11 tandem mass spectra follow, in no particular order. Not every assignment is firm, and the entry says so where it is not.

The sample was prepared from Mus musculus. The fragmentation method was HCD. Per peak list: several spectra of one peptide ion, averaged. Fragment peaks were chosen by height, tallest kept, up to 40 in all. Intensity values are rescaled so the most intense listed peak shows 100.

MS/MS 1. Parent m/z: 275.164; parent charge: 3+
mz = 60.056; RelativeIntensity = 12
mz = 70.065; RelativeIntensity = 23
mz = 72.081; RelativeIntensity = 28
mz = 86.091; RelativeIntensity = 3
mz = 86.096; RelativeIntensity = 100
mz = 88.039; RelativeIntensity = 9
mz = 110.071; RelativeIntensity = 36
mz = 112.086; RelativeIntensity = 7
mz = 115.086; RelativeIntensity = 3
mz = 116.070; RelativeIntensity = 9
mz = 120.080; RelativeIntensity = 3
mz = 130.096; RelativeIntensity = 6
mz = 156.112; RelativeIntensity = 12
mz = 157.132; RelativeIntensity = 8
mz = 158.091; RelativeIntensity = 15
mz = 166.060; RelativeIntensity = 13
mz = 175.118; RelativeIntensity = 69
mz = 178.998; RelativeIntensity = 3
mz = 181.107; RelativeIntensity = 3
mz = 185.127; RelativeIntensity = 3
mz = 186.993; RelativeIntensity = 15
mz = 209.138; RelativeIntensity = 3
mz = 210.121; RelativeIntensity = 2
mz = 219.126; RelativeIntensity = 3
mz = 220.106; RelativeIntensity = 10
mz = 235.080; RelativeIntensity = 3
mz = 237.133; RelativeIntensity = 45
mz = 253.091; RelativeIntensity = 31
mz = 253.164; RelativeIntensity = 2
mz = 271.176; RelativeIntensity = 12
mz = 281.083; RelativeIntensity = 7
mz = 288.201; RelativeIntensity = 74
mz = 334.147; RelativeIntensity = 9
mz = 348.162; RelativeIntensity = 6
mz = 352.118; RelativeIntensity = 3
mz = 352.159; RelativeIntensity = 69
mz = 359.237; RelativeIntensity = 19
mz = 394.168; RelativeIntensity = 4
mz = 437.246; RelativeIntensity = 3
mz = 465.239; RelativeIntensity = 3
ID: VHDLALR, weak / DVHIALR, very weak
Peak labels for the first candidate:
72.081 imm. V
86.096 imm. L/I
88.039 imm. D
110.071 imm. H
112.086 imm. R-NH3
157.132 int(LA-CO)
158.091 y1-NH3
175.118 y1
185.127 int(LA)
209.138 a2
237.133 b2
253.091 int(HD)
271.176 y2-NH3
288.201 y2
334.147 b3-H2O
352.159 b3
359.237 y3
437.246 a4
465.239 b4

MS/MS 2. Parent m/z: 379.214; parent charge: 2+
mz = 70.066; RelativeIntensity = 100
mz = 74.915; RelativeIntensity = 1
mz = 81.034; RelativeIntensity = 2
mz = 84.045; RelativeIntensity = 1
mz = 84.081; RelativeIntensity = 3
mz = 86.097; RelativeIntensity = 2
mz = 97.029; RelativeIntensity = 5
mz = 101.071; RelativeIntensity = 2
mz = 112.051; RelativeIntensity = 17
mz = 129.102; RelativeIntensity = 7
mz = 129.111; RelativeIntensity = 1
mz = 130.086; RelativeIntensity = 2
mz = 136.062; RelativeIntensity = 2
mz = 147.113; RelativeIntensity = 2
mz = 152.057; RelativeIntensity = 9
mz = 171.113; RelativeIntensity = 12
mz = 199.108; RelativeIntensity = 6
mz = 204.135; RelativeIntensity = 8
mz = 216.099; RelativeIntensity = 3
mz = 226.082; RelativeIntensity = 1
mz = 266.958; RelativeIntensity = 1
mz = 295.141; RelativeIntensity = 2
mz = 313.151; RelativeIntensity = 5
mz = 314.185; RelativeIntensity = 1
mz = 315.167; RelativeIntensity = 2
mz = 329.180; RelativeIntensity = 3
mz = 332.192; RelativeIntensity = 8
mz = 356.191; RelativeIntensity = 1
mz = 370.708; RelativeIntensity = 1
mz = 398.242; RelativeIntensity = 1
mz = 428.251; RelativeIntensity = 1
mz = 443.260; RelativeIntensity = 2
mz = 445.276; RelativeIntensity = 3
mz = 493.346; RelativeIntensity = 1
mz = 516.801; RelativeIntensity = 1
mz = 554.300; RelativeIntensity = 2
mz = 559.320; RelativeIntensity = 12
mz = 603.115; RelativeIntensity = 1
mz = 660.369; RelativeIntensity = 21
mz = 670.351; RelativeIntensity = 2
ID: PTNIQGK, weak / PTNLQGK, weak
The sequence fits with Ile and with Leu.
Peak labels for the first candidate:
70.066 imm. P
84.045 imm. Q-NH3
84.081 imm. K-NH3
86.097 imm. L/I
101.071 imm. Q
129.102 y1-H2O
130.086 y1-NH3
147.113 y1
171.113 a2
199.108 b2
204.135 y2
216.099 int(TN)
295.141 b3-H2O
313.151 b3
314.185 y3-H2O
315.167 y3-NH3
329.180 int(TNI)
332.192 y3
356.191 int(NIQ)
428.251 y4-NH3
445.276 y4
559.320 y5
660.369 y6

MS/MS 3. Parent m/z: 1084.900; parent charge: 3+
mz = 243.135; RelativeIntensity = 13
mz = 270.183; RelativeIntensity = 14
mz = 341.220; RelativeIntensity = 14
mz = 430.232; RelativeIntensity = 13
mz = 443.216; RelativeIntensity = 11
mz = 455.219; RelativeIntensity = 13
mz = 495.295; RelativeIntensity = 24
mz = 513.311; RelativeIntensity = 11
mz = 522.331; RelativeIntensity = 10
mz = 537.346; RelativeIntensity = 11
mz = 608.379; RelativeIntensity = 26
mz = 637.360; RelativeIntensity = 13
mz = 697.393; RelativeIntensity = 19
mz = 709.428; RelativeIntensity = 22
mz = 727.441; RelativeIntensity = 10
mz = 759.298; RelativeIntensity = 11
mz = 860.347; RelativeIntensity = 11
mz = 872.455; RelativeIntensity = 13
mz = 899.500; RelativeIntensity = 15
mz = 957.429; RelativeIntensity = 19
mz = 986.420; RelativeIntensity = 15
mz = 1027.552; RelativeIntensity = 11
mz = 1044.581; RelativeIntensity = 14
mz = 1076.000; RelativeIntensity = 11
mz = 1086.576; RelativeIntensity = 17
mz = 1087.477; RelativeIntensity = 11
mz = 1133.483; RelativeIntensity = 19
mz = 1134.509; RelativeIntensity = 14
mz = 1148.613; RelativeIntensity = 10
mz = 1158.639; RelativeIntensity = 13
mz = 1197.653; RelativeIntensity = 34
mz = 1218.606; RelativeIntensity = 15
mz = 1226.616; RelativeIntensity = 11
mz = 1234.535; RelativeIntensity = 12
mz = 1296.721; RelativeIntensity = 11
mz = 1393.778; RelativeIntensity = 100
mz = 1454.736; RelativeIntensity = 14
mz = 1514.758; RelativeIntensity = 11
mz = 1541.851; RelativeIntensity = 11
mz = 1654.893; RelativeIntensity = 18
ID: GLVAATITPMTENGEINFPVIGQYVDYLVK, strong
Order not shown by the fragments: G1-V3, A5-T6, I7-T8, P9-I16, N17-F18, I21-G22, Y24-V25, Y27-K30
Peak labels:
243.135 int(EI)
270.183 b3
341.220 b4
495.295 b6-H2O
513.311 b6
522.331 y4
608.379 b7-H2O
637.360 y5
697.393 y12^2
709.428 b8-H2O
727.441 b8
899.500 y7
1027.552 y8
1197.653 y10
1296.721 y11
1393.778 y12
1654.893 y14

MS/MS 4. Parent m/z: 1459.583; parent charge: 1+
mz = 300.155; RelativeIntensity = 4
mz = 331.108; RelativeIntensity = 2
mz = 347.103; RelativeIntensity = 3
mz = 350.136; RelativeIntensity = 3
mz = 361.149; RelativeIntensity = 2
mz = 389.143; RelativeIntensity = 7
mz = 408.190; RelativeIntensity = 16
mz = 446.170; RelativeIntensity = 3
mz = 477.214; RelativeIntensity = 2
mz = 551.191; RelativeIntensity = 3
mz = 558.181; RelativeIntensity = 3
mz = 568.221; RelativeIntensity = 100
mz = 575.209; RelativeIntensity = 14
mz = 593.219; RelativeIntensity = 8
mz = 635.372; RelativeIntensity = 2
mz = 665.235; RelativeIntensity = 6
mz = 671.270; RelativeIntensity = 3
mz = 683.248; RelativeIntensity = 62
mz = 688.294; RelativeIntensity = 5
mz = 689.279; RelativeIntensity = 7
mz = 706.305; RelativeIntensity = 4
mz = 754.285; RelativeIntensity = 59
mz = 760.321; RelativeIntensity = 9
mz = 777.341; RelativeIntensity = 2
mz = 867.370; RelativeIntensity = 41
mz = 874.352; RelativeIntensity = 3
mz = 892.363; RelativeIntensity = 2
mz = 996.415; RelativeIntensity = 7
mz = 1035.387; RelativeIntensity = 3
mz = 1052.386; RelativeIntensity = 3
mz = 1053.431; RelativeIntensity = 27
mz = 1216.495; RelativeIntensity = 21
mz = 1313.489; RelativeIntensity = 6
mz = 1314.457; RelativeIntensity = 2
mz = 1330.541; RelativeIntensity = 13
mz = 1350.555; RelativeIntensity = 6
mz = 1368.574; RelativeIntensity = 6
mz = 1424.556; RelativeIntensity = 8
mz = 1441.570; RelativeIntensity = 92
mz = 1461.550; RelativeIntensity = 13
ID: ENYGELADC(+57.02)C(+57.02)TK, very strong
Order not shown by the fragments: C10-K12
Peak labels:
300.155 int(GEL)
347.103 int(ADC(+57.02))
350.136 int(YGE)
408.190 y3
568.221 y4
593.219 b5
683.248 y5
688.294 b6-H2O
689.279 b6-NH3
706.305 b6
754.285 y6
760.321 b7-NH3
777.341 b7
867.370 y7
874.352 b8-H2O
892.363 b8
996.415 y8
1053.431 y9
1216.495 y10
1330.541 y11
1441.570 parent-H2O

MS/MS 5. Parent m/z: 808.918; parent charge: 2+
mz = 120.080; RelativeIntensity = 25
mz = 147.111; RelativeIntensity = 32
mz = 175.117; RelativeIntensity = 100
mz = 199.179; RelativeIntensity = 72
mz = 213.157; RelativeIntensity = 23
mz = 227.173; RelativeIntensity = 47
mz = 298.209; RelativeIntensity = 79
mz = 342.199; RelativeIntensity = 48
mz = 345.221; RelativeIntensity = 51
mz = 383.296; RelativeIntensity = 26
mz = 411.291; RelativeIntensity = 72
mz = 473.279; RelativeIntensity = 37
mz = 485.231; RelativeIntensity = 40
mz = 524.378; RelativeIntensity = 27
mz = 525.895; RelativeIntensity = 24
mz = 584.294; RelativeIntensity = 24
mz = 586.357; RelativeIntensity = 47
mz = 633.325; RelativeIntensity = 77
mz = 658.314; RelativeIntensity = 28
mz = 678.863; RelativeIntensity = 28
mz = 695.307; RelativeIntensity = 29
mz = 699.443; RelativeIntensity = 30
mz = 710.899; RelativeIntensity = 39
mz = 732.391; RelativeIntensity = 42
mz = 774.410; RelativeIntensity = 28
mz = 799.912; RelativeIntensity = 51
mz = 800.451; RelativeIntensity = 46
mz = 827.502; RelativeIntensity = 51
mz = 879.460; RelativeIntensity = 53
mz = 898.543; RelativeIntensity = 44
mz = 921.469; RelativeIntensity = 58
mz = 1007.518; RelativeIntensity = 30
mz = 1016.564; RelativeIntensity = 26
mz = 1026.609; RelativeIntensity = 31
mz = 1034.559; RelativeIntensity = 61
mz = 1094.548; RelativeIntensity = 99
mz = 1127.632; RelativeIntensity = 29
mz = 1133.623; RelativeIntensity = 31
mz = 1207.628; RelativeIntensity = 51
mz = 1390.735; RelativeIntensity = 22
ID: EVNFSDPELIQGLR, strong
Order not shown by the fragments: E1-E8, G12-L13
Peak labels:
120.080 imm. F
175.117 y1
345.221 y3
473.279 y4
586.357 y5
699.443 y6
799.912 parent-H2O^2

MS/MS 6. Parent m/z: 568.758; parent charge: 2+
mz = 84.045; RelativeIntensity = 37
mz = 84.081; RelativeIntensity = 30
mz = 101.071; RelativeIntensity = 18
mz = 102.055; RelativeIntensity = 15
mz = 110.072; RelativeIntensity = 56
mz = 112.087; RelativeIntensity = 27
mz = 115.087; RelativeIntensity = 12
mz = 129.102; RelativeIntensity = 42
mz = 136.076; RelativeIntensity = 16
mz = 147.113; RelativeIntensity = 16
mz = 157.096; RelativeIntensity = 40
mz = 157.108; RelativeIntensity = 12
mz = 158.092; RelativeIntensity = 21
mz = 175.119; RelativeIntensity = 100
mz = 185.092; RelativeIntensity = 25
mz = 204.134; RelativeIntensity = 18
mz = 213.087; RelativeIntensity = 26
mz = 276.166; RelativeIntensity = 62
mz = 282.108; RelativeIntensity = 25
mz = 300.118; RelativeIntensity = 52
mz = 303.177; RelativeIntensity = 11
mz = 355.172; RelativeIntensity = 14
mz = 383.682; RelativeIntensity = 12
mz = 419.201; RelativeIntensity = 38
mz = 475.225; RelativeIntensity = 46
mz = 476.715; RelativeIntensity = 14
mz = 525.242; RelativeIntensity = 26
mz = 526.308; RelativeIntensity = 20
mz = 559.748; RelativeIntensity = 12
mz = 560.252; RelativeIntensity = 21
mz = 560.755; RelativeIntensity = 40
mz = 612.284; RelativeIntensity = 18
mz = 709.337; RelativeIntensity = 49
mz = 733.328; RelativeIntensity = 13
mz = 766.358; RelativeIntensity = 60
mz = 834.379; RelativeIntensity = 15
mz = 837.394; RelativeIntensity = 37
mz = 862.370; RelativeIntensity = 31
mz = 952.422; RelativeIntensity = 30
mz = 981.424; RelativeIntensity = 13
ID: SPDAGPHGQDR, very strong
Order not shown by the fragments: S1-P2, G8-D10
Peak labels:
84.045 imm. Q-NH3
101.071 imm. Q
110.072 imm. H
112.087 imm. R-NH3
157.096 a2
157.108 y1-H2O
158.092 y1-NH3
175.119 y1
185.092 b2
213.087 int(PD)
282.108 b3-H2O
300.118 b3
355.172 y6^2
383.682 y7^2
419.201 y8^2
475.225 y4
476.715 y9^2
559.748 parent-H2O^2
612.284 y5
709.337 y6
766.358 y7
837.394 y8
952.422 y9

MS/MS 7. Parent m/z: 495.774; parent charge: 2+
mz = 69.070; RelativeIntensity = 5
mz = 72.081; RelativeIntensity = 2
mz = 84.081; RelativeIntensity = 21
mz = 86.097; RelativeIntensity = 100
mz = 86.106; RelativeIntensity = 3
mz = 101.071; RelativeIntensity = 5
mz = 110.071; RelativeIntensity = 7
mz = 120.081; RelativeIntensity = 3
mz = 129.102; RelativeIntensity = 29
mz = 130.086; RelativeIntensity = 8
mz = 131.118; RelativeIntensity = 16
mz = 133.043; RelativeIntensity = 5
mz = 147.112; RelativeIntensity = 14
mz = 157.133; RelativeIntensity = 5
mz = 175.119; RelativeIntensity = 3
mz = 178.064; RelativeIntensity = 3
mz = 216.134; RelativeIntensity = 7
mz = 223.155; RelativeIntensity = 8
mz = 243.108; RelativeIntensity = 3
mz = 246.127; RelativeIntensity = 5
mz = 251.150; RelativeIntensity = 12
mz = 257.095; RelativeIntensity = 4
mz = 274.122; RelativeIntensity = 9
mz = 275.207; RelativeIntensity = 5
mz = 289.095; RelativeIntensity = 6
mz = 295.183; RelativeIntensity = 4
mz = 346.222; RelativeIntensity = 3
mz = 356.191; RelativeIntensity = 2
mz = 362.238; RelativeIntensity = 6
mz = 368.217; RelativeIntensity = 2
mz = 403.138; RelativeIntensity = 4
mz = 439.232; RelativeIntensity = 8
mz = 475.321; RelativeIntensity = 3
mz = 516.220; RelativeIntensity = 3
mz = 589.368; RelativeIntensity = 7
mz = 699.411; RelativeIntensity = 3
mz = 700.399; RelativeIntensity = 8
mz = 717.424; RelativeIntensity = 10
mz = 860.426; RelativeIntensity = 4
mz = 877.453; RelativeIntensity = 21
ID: IC(+57.02)QNLSKK, very strong
Order not shown by the fragments: none
Peak labels:
84.081 imm. K-NH3
86.097 imm. L/I
101.071 imm. Q
129.102 y1-H2O
130.086 y1-NH3
133.043 imm. C(cam)
147.112 y1
216.134 int(SK)
243.108 int(QN)
246.127 a2
274.122 b2
275.207 y2
289.095 int(C(+57.02)Q)
295.183 y5^2
356.191 int(QNL)
362.238 y3
403.138 int(C(+57.02)QN)
439.232 y7^2
475.321 y4
516.220 b4
589.368 y5
699.411 y6-H2O
700.399 y6-NH3
717.424 y6
860.426 y7-NH3
877.453 y7

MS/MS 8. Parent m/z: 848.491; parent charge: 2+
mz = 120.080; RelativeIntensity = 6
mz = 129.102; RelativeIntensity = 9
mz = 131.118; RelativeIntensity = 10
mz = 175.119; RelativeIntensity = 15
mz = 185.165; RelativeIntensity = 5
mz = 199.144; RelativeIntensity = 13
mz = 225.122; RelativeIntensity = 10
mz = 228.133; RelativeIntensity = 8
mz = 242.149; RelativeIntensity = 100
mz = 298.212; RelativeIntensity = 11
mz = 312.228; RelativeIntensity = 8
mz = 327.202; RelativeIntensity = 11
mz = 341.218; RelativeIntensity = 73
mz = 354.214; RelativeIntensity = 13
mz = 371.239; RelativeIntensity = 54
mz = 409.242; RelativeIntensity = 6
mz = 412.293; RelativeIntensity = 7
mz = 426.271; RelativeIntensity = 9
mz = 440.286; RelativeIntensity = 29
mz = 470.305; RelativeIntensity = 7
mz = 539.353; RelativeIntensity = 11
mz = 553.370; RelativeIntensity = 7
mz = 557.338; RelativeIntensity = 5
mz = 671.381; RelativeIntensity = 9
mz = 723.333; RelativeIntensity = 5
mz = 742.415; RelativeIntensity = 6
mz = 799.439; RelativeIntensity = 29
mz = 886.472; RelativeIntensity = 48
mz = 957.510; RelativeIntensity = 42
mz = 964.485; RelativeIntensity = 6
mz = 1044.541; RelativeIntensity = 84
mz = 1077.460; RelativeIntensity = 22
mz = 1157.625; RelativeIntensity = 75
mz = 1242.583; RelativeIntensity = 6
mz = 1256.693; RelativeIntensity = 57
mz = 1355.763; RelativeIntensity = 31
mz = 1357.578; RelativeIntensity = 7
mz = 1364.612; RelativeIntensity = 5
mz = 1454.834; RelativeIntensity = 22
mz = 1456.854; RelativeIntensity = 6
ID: IQVVVLSASGANSVPVR, very strong
Order not shown by the fragments: I1-Q2, P15-V16
Peak labels:
175.119 y1
199.144 int(VV)
225.122 b2-NH3
228.133 int(QV)
242.149 b2
298.212 int(VVV)
312.228 int(VVL)
327.202 int(QVV)
341.218 b3
354.214 y3-NH3
371.239 y3
412.293 a4
426.271 int(QVVV)
440.286 b4
470.305 y4
539.353 b5
557.338 y5
671.381 y6
742.415 y7
799.439 y8
886.472 y9
957.510 y10
1044.541 y11
1157.625 y12
1256.693 y13
1355.763 y14
1454.834 y15

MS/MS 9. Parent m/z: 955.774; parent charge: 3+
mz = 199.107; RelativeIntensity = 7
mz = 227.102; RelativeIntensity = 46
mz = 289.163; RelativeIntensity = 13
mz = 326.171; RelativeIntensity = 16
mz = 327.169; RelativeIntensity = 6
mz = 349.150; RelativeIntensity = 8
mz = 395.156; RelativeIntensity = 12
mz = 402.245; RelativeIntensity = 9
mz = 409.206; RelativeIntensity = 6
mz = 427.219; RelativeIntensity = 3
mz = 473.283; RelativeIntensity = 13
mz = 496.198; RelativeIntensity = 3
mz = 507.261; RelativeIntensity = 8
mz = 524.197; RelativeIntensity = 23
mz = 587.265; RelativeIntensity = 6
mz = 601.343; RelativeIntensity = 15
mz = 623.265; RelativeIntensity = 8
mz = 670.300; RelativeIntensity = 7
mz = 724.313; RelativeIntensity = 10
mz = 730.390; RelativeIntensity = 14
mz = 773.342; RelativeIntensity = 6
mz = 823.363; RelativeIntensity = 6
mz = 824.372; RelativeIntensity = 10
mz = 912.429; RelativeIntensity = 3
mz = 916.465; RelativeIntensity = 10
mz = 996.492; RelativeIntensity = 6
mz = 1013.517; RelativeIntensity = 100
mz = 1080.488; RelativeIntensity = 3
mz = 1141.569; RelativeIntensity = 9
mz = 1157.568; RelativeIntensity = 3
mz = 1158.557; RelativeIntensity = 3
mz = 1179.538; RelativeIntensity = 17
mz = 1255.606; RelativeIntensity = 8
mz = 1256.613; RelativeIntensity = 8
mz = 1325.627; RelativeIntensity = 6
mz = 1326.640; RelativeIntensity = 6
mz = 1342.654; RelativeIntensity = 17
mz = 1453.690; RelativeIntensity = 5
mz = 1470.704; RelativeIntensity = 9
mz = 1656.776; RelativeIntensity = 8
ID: E(-18.01)GEPEVTDQLEWQSNQPWEQALNR, very strong
Order not shown by the fragments: E1-P4, D8-L10, N23-R24
Peak labels:
199.107 int(EP-CO)
227.102 int(EP)
289.163 y2
326.171 int(PEV)
327.169 int(PEV)+i
395.156 b4
402.245 y3
427.219 int(PEVT)
473.283 y4
496.198 a5
507.261 y8^2
524.197 b5
601.343 y5
623.265 b6
670.300 int(PEVTDQ)
724.313 b7
730.390 y6
916.465 y7
996.492 y8-NH3
1013.517 y8
1080.488 b10
1141.569 y9
1255.606 y10
1256.613 y10+i
1325.627 y11-NH3
1326.640 y11-NH3+i
1342.654 y11
1453.690 y12-NH3
1470.704 y12
1656.776 y13

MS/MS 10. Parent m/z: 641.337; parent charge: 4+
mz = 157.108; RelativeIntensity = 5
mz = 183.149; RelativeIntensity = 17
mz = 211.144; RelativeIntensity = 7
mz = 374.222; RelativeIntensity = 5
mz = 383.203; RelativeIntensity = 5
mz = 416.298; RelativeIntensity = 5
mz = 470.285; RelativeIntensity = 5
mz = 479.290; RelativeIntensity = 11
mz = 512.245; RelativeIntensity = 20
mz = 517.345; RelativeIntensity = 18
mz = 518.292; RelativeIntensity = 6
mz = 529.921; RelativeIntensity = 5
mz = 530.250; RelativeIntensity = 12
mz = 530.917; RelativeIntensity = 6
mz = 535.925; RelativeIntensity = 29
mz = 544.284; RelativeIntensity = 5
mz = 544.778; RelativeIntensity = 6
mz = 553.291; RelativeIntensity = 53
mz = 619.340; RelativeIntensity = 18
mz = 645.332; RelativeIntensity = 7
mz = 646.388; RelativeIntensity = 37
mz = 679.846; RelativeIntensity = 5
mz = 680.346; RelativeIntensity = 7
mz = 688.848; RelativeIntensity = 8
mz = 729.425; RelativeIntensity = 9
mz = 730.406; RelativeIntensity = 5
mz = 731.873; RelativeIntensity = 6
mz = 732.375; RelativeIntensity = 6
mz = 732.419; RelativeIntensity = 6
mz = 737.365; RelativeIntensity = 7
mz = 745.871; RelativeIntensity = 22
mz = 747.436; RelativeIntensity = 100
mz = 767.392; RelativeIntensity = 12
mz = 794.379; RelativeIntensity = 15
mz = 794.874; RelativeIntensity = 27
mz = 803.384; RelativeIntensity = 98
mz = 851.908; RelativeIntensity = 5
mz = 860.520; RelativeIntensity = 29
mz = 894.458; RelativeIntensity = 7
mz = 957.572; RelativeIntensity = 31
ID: RPEEPPRKDPSSNDPLTETIRK, very strong
Order not shown by the fragments: R1-E3, P5-D9, P10-S11, I20-K22
Peak labels:
183.149 int(PL-CO)
211.144 int(PL)
374.222 y6^2
383.203 b3
416.298 y3
470.285 y8-H2O^2
479.290 y8^2
512.245 b4
517.345 y4
535.925 b14^3
544.284 b9-H2O^2
544.778 b9-NH3^2
553.291 b9^2
645.332 b11^2
646.388 y5
679.846 b12-H2O^2
680.346 b12-H2O^2+i
688.848 b12^2
729.425 y6-H2O
730.406 y6-NH3
737.365 b13-NH3^2
745.871 b13^2
747.436 y6
794.379 b14-H2O^2
794.874 b14-NH3^2
803.384 b14^2
851.908 b15^2
860.520 y7
957.572 y8

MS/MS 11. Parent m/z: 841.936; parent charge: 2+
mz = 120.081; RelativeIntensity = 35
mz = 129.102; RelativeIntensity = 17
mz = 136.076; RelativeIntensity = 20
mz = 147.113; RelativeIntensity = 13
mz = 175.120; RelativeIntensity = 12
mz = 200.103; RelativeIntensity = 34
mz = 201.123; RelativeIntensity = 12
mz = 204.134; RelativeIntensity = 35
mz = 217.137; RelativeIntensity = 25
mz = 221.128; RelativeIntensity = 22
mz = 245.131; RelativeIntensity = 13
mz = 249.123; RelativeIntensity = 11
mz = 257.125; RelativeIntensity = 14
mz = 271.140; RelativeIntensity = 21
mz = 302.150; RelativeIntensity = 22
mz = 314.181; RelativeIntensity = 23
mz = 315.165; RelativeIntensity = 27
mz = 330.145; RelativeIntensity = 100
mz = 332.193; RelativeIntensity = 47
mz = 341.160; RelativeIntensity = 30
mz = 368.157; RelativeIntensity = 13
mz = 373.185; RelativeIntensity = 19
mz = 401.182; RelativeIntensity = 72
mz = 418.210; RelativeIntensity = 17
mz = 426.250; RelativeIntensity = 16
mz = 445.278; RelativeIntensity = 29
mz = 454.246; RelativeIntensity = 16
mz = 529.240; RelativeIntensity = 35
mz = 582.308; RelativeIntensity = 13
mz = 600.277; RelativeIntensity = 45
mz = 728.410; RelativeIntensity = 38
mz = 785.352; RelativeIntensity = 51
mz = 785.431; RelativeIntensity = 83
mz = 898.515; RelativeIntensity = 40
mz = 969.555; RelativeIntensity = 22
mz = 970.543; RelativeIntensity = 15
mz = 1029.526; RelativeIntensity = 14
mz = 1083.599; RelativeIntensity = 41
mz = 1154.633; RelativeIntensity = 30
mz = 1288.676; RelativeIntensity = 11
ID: Q(-17.03)FAAQANAIGPWIQGK, very strong
Order not shown by the fragments: Q1-A3, P11-W12
Peak labels:
120.081 imm. F
129.102 y1-H2O
147.113 y1
200.103 int(AQ)
204.134 y2
257.125 int(ANA)
271.140 int(AAQ)
302.150 a3
314.181 y3-H2O
315.165 y3-NH3
330.145 b3
332.193 y3
341.160 int(GPW)
373.185 a4
401.182 b4
418.210 int(FAAQ)
445.278 y4
454.246 int(IGPW)
529.240 b5
582.308 int(PWIQG)
600.277 b6
728.410 y6
785.352 b8
785.431 y7
898.515 y8
969.555 y9
970.543 y9+i
1083.599 y10
1154.633 y11